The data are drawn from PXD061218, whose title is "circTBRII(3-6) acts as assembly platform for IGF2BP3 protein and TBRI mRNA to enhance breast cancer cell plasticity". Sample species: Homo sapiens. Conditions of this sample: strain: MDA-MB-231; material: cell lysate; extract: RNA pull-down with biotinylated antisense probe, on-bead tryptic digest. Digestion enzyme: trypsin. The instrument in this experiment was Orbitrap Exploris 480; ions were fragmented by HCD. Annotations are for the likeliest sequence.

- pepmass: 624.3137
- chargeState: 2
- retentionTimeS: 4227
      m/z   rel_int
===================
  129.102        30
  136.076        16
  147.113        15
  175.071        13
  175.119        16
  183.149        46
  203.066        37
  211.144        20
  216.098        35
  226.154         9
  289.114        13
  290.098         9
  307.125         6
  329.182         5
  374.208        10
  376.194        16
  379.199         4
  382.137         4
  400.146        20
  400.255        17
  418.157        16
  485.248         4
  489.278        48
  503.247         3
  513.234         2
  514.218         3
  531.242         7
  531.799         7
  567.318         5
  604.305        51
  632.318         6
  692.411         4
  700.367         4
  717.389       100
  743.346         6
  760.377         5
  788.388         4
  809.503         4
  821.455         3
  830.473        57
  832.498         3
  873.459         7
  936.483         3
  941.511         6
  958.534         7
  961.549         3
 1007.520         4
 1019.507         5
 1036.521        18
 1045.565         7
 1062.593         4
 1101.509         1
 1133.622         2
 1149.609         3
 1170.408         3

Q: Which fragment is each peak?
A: 175.07 is a2, 175.12 is y1, 203.07 is b2, 216.10 is internal SQ, 290.10 is b3, 329.18 is internal SQI, 376.19 is y3, 400.15 is b4-H2O, 418.16 is b4, 489.28 is y4, 503.25 is a5, 513.23 is b5-H2O, 514.22 is b5-NH3, 531.24 is b5, 604.31 is y5, 700.37 is y6-NH3, 717.39 is y6, 830.47 is y7, 941.51 is y8-NH3, 958.53 is y8, 1045.57 is y9

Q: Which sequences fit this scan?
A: SDSQILDLSNR
Probability: 0.99

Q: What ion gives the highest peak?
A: The peak at m/z 717.389 is assigned to y6, which represents the last 6 residues (LDLSNR), charge 1+.

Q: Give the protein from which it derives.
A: Poly [ADP-ribose] polymerase 1 (PARP1, P09874), residues 725 to 735.

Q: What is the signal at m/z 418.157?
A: mz=418.157; ion=b4; description=the first 4 residues (SDSQ), charge 1+